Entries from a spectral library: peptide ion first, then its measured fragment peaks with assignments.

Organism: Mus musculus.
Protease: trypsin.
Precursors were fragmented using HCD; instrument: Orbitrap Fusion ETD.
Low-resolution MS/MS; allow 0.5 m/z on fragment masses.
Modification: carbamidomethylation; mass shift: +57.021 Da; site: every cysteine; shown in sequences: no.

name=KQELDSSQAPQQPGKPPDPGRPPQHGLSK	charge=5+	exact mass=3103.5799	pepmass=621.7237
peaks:
129.07   17 y1-H2O or b2++
186.05   7
198.15   6
226.11   16
240.14   4
243.13   4
257.20   5 b2
283.25   7
310.23   5
337.25   4
351.24   3
354.22   18
376.80   7
385.44   7
386.19   3
394.37   6
442.09   6
464.64   4
471.28   4
473.28   5
489.39   4
494.28   5
495.20   21 y14+++
495.94   3
499.33   5 b4
505.38   3
508.00   4
515.08   4
521.41   7
526.28   12
530.57   35
540.76   3
552.89   9
569.59   3
578.54   11
579.55   6
584.90   4
586.12   4
587.55   100 y11++
588.88   42 y17+++
589.72   11
592.40   10
593.36   3
596.42   4
601.08   13
605.09   4
610.94   5
612.77   5
614.50   6 b5
615.52   6
617.88   4
626.05   25
626.86   5
636.33   4
652.57   4
659.01   5
661.18   5
664.36   5
668.85   13
669.88   5
675.41   7
676.92   4
683.38   4 b6-H2O
693.25   4
694.02   7
695.52   6
701.41   9 b6
702.40   6
703.42   4
707.05   55 y20+++
708.12   5
718.04   4
730.66   13 y21+++
731.44   4
733.25   5
742.13   47 y14++
742.97   11
754.87   3
764.14   3
767.63   4
770.31   8 b7-H2O
771.36   3
788.52   6 b7
801.36   4
863.47   5 y8
874.62   5
883.25   27 y17++
884.15   11
916.48   10 b8
917.41   5 b8 13C
938.70   8
945.45   12
946.37   4
947.38   6
969.51   3 b9-H2O
987.54   14 b9
988.49   8 b9 13C
1017.71   3
1173.66   9 y11
1174.74   4 y11 13C
Certainty: secure, 99%

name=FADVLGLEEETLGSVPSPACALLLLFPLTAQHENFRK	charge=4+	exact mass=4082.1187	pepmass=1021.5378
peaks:
185.02   7
334.28   10 b3
356.17   7
361.24   10
385.26   15
399.12   7
433.32   10 b4 or y3-NH3
486.35   26
503.21   8
518.40   7
546.28   10 b5
566.20   7
594.39   8
599.52   19
603.38   13 b6
614.43   7
656.73   6
670.40   12
671.47   10
688.15   9
696.77   7
698.54   9
716.38   11 b7
718.46   8
725.63   7
726.28   8
731.64   12
744.69   13
746.07   9
772.47   24
780.60   22 y20+++
781.33   19
785.67   14
786.64   7
804.46   7
809.72   7
810.61   9
842.10   28 y22+++
842.77   12
845.53   8 b8
853.31   8
858.39   7
868.54   7
876.75   7
879.94   6
885.39   21
886.72   7
898.72   7
914.36   11
923.52   11
924.91   6
926.60   6
933.95   8
935.43   13
941.30   7
956.14   6
957.74   9
958.51   7
970.59   6 y16++
974.66   7 b9
979.35   12
981.96   9
983.68   11
987.89   8
992.55   9
995.40   8
998.44   19
1000.59   28
1004.28   30
1005.32   31
1006.24   19
1009.09   36
1009.97   12
1011.60   9 y8-H2O
1013.71   13
1017.35   16 prec-H2O++++
1036.67   10
1067.32   8
1070.53   6
1085.50   8 b10-H2O
1086.64   8
1105.84   6
1116.50   6
1170.65   16
1171.64   6
1186.50   12 b11-H2O
1187.62   10 b11-H2O 13C
1191.34   6
1204.75   8 b11 or y21-H2O++
1214.37   6
1262.40   100 y22++
1263.19   44
1263.80   28
1340.86   16 y11
1341.86   13 y11 13C
1342.82   9
1384.27   7
1444.95   7
1487.81   7 y12
1488.75   7 y12 13C
Certainty: secure, 99%

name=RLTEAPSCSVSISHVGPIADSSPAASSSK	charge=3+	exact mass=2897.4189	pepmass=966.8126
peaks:
321.17   7 y3
408.17   9 y4
542.34   10 b15+++ or b10-H2O++
571.41   7 b5
576.84   6
595.12   9 b11++
642.47   15
643.44   6
647.35   17 y7
695.10   9 b13++
714.50   6
722.29   7
734.49   8 y8
740.62   12
741.70   7
749.54   16
754.51   51 b14-H2O++
755.68   28
756.56   14
757.60   8
758.23   7
763.49   54 b14++
764.46   8
765.28   10
790.75   7
797.53   7
798.81   9
799.58   16 y17++
800.69   6
803.69   8
813.04   100 b15++
814.16   12
819.42   6
821.41   20 y9
841.61   78 b16++
842.68   10
848.50   6
860.07   31 b26+++
861.09   14
862.69   13
877.71   6
884.92   6
888.62   6
889.77   7
891.71   7
900.03   7
911.95   9
912.59   6
913.47   6
914.84   8
915.70   6
926.77   8
928.84   8
930.19   7
931.26   8
932.54   7
935.07   6
936.44   10 y10
937.60   7
944.84   11
946.52   13 b18++
947.36   8
949.81   23
950.72   7
954.51   10
955.37   8
958.35   7
961.03   58 prec-H2O+++
962.13   17
982.09   9 b19++
1002.35   8 b9
1007.43   9 y11
1008.55   9
1039.70   25 b20++
1074.19   6
1083.77   6
1101.60   8 b10
1117.70   18 b22-H2O++
1118.61   7
1122.73   6
1126.87   22 b22++
1210.52   6
1211.59   7
1217.64   22 y13
1218.59   13 y13 13C
1246.25   6 b25++
1247.35   8
1273.64   7 a12
1274.64   72 y14
1275.63   32 y14 13C
1276.75   13
1301.72   14 b12
1333.28   7 b27++
1368.34   10
1370.84   8
1373.69   20 y15
1374.70   9 y15 13C
1388.81   22 b13
1389.78   9 b13 13C
1624.72   7 b15
Certainty: secure, 99%